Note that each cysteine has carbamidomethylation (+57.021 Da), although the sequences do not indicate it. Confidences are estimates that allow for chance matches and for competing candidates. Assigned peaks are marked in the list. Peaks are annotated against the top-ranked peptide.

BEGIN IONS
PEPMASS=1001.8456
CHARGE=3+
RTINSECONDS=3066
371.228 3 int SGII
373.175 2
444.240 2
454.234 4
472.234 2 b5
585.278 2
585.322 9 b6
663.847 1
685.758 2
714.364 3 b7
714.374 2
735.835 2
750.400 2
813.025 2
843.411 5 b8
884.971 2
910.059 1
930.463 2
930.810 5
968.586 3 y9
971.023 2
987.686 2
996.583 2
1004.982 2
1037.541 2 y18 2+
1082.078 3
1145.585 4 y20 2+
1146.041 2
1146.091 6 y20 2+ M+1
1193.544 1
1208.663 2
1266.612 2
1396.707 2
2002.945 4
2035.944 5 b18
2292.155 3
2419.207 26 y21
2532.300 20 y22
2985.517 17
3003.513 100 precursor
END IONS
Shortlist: {"VDSGIIEESAYYESLHELPLIANTIAR": "weak, 60%"}
Measured neutral mass: 3002.515 Da

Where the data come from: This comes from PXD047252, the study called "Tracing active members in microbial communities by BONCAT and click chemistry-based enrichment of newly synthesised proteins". Species listed for the study: Saccharomyces cerevisiae and Escherichia coli str. K-12 substr. W3110. The study develops a workflow to enrich newly synthesised proteins labelled by BONCAT (azidohomoalanine) using click chemistry and streptavidin affinity capture for metaproteomics. It was tested on a mixture of AHA-labelled E. coli shifted from glucose to lactose and unlabelled yeast. It was then applied to a laboratory biogas reactor community shifted from glucose to ethanol. Recorded for this sample: extract: newly synthesised protein eluate (amino acid-blocked streptavidin beads). Digestion protease: trypsin. Recorded on Bruker Daltonics timsTOF series.